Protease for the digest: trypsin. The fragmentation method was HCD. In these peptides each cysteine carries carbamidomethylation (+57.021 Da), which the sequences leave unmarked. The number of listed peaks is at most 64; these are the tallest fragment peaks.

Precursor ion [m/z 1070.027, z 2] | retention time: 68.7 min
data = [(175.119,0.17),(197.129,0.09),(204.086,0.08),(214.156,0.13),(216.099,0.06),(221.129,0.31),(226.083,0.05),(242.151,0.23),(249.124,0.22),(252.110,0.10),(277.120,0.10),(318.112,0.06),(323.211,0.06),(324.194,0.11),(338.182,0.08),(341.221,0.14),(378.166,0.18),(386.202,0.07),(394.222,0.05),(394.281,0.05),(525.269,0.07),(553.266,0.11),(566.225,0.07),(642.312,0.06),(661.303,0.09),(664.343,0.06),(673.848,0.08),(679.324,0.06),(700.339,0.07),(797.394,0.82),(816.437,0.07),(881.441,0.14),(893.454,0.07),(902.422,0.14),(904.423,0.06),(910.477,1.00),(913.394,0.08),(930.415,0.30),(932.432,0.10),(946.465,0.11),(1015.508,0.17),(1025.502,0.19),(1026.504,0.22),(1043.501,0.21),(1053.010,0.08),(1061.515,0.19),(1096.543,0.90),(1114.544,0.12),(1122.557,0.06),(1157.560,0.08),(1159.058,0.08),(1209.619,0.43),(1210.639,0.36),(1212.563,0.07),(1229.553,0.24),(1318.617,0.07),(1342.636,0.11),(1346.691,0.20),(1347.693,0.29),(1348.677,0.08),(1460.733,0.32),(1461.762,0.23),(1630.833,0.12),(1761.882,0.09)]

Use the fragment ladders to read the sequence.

The precursor has m/z 1070.027 and charge 2+, which gives a neutral mass of 2138.039 Da.

y ladder from the C-terminus, baseline water + proton = 19.018:
y1 175.119: +156.101 = R
y2 338.182: +163.063 = Y
y4 553.266: +215.084 = possibly N + T, or Q + S (order not shown)
y5 700.339: +147.073 = F
y6 797.394: +97.055 = P
y7 910.477: +113.083 = L/I
y8 1025.502: +115.025 = D
y9 1096.543: +71.041 = A
y10 1209.619: +113.076 = L/I
y11 1346.691: +137.072 = H
y12 1460.733: +114.042 = N
y14 1630.833: +170.100 = possibly A + V, or G + L/I (order not shown)
y15 1761.882: +131.049 = M
Delta (MH+ - last y): 377.16 = a gap that this step does not resolve

b ladder as read from the N-terminus, with a proton (1.007) as the base:
b2 249.124: +248.117 = possibly F + T (order not shown)
b3 378.166: +129.042 = E
b5 566.225: +188.059 = possibly G + M (order not shown)
b6 679.324: +113.099 = L/I
b8 930.415: +251.091 = possibly H + N (order not shown)
b9 1043.501: +113.086 = L/I
b10 1114.544: +71.043 = A
b11 1229.553: +115.009 = D
b12 1342.636: +113.083 = L/I

The complement of y 1630.833 lies 57.00 from b 566.225: G

Putting the steps together: <248.117>EMGLNHLADLPF<215.084>YR. This is not a full sequence. L stands for leucine or isoleucine, which have the same mass.

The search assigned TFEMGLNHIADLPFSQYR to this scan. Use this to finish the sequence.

The gap of 248.117 is TF, calculated 248.116.
The gap of 215.084 is SQ, calculated 215.091.
Total: 2138.026 Da calculated, 2138.039 Da from the precursor.

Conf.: 0.99
Fragment assignments:
175.119	y(1)
216.099	internal SQ
221.129	a(2)
249.124	b(2)
252.110	internal NH
277.120	internal FE
318.112	internal EMG
338.182	y(2)
378.166	b(3)
553.266	y(4)
566.225	b(5)
661.303	b(6)-H2O
673.848	y(11)++
679.324	b(6)
700.339	y(5)
797.394	y(6)
881.441	y(15)++
893.454	y(7)-NH3
902.422	a(8)
910.477	y(7)
913.394	b(8)-NH3
930.415	b(8)
1015.508	a(9)
1025.502	y(8)
1026.504	y(8) 13C
1043.501	b(9)
1061.515	prec-NH3++
1096.543	y(9)
1114.544	b(10)
1209.619	y(10)
1229.553	b(11)
1342.636	b(12)
1346.691	y(11)
1347.693	y(11) 13C
1460.733	y(12)
1630.833	y(14)
1761.882	y(15)